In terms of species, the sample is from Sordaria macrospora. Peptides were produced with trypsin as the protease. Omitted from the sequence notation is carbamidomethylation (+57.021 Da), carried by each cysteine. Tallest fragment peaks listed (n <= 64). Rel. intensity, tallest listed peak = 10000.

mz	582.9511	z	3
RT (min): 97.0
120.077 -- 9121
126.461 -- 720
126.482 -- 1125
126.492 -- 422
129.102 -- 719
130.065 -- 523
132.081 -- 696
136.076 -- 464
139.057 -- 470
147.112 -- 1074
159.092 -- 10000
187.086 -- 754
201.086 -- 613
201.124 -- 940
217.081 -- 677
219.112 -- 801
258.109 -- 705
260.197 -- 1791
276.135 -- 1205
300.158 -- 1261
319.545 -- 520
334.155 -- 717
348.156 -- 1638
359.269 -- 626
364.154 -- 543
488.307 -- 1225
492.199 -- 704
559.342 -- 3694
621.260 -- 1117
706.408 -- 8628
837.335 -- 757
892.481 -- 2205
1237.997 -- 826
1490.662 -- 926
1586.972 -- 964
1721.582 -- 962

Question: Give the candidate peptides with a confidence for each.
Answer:
- TDFQESFWFAEVLK, 99%

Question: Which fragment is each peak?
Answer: {"Imm-W": 159.092, "y6+": 706.408, "y5+": 559.342, "y7+": 892.481, "y2+": 260.197, "internal-FAE": 348.156, "y4+": 488.307, "internal-FQ": 276.135, "b5+": 621.260, "y1+": 147.112, "internal-FA": 219.112, "b7-H2O+": 837.335, "y1-H2O+": 129.102, "internal-FW": 334.155, "internal-QE": 258.109, "b2+": 217.081, "y3+": 359.269, "internal-AE": 201.086, "b3+": 364.154}

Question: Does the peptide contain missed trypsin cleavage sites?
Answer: No site was missed.

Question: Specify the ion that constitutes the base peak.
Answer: The annotation at m/z 159.092 is Imm-W, which stands for the immonium ion of tryptophan.